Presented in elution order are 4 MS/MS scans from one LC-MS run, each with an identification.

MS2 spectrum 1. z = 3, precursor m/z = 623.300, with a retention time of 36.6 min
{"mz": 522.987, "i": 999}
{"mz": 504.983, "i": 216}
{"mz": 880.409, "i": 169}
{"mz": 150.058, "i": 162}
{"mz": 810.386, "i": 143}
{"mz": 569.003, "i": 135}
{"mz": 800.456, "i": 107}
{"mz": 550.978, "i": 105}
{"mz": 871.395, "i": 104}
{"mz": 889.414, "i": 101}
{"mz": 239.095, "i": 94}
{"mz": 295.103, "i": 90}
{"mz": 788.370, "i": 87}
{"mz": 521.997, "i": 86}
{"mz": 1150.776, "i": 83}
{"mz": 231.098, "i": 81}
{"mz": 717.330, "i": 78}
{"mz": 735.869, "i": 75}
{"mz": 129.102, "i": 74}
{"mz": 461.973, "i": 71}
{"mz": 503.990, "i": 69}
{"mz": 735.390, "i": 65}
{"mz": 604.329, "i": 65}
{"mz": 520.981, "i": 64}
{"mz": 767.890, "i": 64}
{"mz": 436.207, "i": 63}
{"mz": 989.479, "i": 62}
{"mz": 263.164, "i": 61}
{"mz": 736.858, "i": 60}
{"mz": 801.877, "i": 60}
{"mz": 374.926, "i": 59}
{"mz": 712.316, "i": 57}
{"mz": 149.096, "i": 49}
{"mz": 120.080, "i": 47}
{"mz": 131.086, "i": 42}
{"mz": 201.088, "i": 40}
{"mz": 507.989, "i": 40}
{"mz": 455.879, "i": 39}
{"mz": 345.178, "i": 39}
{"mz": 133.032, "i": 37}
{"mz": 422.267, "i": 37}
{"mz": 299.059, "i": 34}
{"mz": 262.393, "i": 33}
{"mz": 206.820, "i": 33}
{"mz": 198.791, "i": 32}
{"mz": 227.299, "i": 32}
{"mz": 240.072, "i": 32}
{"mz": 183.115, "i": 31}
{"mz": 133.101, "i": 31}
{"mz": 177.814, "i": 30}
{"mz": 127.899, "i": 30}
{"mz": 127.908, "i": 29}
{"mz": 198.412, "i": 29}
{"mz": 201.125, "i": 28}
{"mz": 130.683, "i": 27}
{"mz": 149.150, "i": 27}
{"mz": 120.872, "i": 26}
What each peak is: 150.058 -> y1, 880.409 -> y8, 717.330 -> b7, 788.370 -> b8, 889.414 -> b9, 810.386 -> b16²⁺, 436.207 -> b9-H2O²⁺, 801.877 -> b16-NH3²⁺, 345.178 -> int SEK
Likeliest peptide: YRGPAGDATVASEKESVM (confidence 90%)
From protein: Neutral amino acid transporter B(0) (SLC1A5, Q15758); Protein's organism: Homo sapiens; Precursor neutral mass: 1866.878 Da

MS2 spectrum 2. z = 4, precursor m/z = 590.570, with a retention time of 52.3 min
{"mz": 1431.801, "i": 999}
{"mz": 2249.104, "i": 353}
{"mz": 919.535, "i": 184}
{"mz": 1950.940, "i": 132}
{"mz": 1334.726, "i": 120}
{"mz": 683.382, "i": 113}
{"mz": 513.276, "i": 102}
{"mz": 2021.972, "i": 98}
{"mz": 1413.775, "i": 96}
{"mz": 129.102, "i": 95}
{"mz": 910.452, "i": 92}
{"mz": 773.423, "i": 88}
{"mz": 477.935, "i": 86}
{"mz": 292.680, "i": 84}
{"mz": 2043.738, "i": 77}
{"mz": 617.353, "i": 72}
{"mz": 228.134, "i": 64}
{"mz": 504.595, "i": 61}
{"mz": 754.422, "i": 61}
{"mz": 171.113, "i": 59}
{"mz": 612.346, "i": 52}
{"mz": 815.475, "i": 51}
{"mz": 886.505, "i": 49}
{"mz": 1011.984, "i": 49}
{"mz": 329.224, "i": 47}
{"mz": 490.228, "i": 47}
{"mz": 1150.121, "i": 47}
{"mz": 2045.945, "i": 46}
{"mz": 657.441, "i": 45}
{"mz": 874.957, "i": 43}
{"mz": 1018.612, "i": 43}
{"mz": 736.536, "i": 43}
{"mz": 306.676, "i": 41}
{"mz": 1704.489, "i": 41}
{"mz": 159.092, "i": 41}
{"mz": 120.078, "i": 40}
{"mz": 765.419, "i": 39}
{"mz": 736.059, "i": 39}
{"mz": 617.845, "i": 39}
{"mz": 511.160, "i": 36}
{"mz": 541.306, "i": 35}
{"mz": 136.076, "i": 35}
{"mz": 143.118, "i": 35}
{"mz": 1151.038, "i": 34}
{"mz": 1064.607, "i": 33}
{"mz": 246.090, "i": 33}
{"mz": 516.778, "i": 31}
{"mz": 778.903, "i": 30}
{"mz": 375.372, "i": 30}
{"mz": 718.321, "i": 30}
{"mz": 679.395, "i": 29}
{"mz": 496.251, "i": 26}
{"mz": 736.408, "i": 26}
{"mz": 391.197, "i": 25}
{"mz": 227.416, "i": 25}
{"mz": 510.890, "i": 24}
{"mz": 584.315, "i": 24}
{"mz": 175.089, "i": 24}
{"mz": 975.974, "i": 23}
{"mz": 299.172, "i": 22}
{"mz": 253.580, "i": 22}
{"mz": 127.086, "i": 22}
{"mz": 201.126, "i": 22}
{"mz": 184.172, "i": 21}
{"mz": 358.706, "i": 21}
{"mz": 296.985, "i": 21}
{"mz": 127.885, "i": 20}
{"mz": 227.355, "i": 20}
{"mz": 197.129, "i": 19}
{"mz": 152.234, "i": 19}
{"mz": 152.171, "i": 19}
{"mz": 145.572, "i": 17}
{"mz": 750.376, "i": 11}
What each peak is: 657.441 -> y6, 329.224 -> y6²⁺, 919.535 -> y8, 1018.612 -> y9, 617.353 -> y11²⁺, 1334.726 -> y12, 1431.801 -> y13, 477.935 -> y13³⁺, 773.423 -> y14²⁺, 513.276 -> b5, 612.346 -> b6, 306.676 -> b6²⁺, 683.382 -> b7, 171.113 -> y2-H2O, 1413.775 -> y13-H2O, 127.086 -> b3-H2O²⁺, 496.251 -> b5-NH3, 910.452 -> b9-H2O, 228.134 -> int QV, 246.090 -> int MN, 299.172 -> int QVA, 120.078 -> imm F
Likeliest peptide: AAKNQVAMNPTNTVFDAKRLIG (confidence 90%)
From protein: Heat shock cognate 71 kDa protein (HSPA8, P11142); Protein's organism: Homo sapiens; Precursor neutral mass: 2358.251 Da

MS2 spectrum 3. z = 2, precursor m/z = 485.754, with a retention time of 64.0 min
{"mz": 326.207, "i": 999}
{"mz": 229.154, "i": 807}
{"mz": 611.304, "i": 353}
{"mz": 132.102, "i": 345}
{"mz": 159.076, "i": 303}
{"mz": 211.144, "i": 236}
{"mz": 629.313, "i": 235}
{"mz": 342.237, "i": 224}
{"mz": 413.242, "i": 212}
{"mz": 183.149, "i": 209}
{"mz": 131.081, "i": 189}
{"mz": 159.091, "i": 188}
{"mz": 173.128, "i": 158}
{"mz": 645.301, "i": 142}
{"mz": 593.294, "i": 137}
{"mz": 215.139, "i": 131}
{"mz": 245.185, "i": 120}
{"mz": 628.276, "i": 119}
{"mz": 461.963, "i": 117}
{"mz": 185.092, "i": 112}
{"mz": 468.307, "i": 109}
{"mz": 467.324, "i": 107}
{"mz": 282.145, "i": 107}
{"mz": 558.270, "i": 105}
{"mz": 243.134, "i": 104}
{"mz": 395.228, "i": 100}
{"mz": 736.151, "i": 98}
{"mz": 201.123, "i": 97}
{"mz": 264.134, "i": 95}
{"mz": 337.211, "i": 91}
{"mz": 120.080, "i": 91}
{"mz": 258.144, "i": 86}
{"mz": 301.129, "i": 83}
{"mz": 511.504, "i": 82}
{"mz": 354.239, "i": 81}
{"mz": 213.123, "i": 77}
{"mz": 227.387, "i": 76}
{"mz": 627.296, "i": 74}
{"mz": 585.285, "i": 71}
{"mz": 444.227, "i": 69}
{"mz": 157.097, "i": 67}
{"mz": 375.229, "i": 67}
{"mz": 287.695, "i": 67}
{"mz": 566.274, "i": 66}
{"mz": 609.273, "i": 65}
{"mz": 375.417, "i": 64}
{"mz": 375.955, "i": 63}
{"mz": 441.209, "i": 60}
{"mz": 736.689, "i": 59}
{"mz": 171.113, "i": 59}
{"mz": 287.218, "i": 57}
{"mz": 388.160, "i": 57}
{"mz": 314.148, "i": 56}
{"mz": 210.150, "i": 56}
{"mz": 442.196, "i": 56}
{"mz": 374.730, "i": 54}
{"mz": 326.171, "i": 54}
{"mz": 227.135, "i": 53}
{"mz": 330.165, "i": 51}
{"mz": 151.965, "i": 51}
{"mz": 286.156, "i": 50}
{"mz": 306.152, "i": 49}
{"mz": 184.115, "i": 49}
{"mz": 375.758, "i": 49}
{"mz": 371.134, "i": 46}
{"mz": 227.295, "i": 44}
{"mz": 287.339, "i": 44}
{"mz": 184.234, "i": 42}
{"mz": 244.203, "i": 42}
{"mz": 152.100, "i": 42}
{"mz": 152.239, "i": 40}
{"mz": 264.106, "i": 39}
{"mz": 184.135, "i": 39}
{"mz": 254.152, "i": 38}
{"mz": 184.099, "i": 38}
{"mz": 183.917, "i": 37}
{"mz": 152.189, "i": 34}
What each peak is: 132.102 -> y1, 229.154 -> y2, 326.207 -> y3, 413.242 -> y4, 159.076 -> b2, 258.144 -> b3, 444.227 -> b4, 558.270 -> b5, 645.301 -> b6, 211.144 -> y2-H2O, 395.228 -> y4-H2O, 627.296 -> b6-H2O, 628.276 -> b6-NH3, 131.081 -> a2, 157.097 -> int SP-CO, 171.113 -> int AV, 185.092 -> int SP, 264.134 -> int SPP-H2O, 282.145 -> int SPP, 286.156 -> int VW, 301.129 -> int WN, 388.160 -> int WNS, 159.091 -> imm W
Likeliest peptide: SAVWNSPPL (confidence 99%)
From protein: Inner centromere protein (INCENP, Q9NQS7); Protein's organism: Homo sapiens; Precursor neutral mass: 969.493 Da

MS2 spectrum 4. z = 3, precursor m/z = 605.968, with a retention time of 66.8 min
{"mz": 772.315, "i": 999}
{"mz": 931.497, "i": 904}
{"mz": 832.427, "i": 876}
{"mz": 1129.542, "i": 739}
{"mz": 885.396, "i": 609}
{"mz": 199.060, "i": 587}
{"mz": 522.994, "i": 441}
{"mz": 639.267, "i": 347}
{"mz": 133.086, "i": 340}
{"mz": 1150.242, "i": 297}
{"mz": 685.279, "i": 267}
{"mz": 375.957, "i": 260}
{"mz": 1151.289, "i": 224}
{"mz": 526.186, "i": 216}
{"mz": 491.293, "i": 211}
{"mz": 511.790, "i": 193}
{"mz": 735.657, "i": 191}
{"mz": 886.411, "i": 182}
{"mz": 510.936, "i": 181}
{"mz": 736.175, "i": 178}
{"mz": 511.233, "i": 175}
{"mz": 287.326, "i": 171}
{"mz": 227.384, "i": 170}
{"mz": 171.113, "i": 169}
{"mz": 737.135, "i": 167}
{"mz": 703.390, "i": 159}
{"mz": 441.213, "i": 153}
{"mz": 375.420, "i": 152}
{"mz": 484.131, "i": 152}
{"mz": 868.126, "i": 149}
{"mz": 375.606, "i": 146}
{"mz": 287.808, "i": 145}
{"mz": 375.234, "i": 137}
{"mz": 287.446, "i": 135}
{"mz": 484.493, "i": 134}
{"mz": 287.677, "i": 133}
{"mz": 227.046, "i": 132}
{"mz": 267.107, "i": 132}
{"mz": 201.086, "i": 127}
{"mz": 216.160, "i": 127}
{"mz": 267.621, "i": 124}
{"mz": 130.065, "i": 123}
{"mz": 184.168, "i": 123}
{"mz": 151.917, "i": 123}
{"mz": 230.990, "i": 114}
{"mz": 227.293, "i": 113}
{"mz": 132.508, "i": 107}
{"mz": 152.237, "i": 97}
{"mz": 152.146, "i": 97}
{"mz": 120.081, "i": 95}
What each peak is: 441.213 -> y4, 685.279 -> y6, 772.315 -> y7, 885.396 -> y8, 171.113 -> b2, 703.390 -> b6, 832.427 -> b7, 931.497 -> b8, 120.081 -> imm F
Likeliest peptide: IGAKFWEVISDEHGID (confidence 90%)
Precursor neutral mass: 1814.882 Da

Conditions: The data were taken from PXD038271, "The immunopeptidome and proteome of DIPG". Sample: Homo sapiens. Undigested sample; no protease applied.